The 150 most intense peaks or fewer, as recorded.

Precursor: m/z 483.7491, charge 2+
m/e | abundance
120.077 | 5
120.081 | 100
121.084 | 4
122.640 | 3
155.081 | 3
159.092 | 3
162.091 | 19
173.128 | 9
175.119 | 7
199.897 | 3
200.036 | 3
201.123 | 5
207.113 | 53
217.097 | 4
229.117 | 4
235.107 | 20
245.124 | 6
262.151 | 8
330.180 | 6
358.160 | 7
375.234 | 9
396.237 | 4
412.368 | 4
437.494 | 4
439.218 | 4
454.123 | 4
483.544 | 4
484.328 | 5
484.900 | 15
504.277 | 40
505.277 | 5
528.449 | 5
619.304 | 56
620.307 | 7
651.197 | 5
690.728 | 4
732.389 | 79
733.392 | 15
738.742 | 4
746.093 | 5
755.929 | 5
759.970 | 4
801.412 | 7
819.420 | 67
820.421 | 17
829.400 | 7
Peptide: FSLDEISR
Certainty: secure, 99%
Alternatives: nothing close
Cleavages seen: 7 of 7; Protein's organism: Candidatus Thiodictyon; Neutral mass: 965.484 Da
Interpreted peaks:
120.081	immonium F
121.084	immonium F isotope
173.128	internal SL-CO
175.119	y1
201.123	internal SL
207.113	a2
217.097	b2-H2O
229.117	internal LD
235.107	b2
245.124	y2-NH3
262.151	y2
330.180	b3-H2O
358.160	internal LDE
375.234	y3
504.277	y4
505.277	y4 isotope
619.304	y5
620.307	y5 isotope
732.389	y6
733.392	y6 isotope
801.412	y7-H2O
819.420	y7
820.421	y7 isotope

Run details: The sample was sourced from Candidatus Thiodictyon syntrophicum str. Cad16. Purple sulfur bacterium str. Cad16T cultures were incubated in dialysis bags in the Lake Cadagno chemocline for three months. Samples were taken during day (light) and night (dark) to compare the proteome by label-free quantitative proteomics. The sample: strain: Cad16T; genome: GCA_002813775.1; material: cells from in situ dialysis bag culture; medium: autotrophic Pfennig's medium II; setting: Lake Cadagno chemocline, in situ. Cleavage enzyme: trypsin. Fragmentation was carried out by HCD, with Q Exactive as the instrument.